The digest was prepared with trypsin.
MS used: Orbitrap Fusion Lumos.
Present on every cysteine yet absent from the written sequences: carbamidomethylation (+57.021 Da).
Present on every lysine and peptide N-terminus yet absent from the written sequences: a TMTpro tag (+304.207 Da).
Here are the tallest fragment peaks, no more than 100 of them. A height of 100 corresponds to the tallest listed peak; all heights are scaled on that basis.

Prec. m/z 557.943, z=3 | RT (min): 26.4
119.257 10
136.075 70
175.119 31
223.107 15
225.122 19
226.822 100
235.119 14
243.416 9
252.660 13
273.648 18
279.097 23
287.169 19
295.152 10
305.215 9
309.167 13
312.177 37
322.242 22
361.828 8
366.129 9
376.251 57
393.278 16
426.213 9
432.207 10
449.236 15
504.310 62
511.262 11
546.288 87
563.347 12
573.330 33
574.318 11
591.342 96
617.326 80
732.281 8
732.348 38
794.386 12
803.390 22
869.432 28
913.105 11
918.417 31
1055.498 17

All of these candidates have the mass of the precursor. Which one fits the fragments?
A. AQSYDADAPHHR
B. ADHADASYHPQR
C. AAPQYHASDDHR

AQSYDADAPHHR, choice A. Matched b and y ions by option: 16 for A, 2 for B and 3 for C.

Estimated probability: 0.99
Annotation: 175.119 -> y1, 312.177 -> y2, 449.236 -> y3, 225.122 -> y3 2+, 546.288 -> y4, 273.648 -> y4 2+, 617.326 -> y5, 309.167 -> y5 2+, 732.348 -> y6, 803.390 -> y7, 918.417 -> y8, 376.251 -> b1, 504.310 -> b2, 591.342 -> b3, 869.432 -> b5, 1055.498 -> b7, 295.152 -> y2-NH3, 432.207 -> y3-NH3, 573.330 -> b3-H2O, 574.318 -> b3-NH3, 563.347 -> a3, 235.119 -> internal PH, 279.097 -> internal YD, 366.129 -> internal SYD, 136.075 -> immonium Y, 305.215 -> intact tag